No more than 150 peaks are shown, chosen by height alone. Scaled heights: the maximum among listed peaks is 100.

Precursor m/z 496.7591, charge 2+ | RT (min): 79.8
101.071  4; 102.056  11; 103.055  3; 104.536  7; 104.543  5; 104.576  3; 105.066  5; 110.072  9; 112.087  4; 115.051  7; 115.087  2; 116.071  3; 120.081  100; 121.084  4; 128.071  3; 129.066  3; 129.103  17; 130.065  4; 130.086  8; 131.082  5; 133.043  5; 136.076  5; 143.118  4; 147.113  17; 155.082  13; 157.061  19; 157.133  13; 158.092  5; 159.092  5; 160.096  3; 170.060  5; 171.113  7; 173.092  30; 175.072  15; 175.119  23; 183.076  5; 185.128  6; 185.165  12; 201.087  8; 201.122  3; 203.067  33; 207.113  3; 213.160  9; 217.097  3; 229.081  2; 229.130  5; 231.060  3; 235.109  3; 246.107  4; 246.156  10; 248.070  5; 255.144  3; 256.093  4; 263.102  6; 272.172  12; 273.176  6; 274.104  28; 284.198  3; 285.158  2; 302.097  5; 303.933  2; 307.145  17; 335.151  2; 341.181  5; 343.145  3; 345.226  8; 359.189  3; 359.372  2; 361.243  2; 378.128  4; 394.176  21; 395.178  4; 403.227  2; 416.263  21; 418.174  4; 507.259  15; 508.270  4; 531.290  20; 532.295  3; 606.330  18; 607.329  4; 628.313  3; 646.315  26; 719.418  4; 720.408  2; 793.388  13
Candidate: SDAIVLSC(cam)K
Posterior probability: 99%
Modifications: carbamidomethylation on C8 | Formula: C41H73N11O15S | Calculated mass: 991.5008 Da | Precursor mass error: +2.8 ppm | Intensity explained: 28% | Bond coverage: 7 of 8 | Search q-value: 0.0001 | Precursor neutral mass: 991.504 Da | Order not shown by the fragments: S1-D2
Peak annotations: {"129.103": "y1-18", "130.086": "y1-17", "133.043": "Imm-C(cam)", "147.113": "y1", "175.072": "a2", "203.067": "b2", "246.107": "a3", "256.093": "b3-18", "274.104": "b3", "284.198": "internal AIV", "307.145": "y2", "394.176": "y3", "395.178": "y3+i", "507.259": "y4", "606.330": "y5", "607.329": "y5+i", "719.418": "y6"}
Further peaks fit a co-eluting peptide: EAFDDAVAR (2+, m/z 497.23): y1 175.119, b2 201.087, y2 246.156, y3 345.226, y4 416.263, y5 531.290, y6 646.315, y7 793.388

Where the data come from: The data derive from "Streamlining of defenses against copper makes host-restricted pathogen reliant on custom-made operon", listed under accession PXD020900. The sample comes from Bordetella bronchiseptica. Sample details: material: cells; medium: Stainer-Scholte medium. The sample was digested using trypsin. Data acquired on Q Exactive.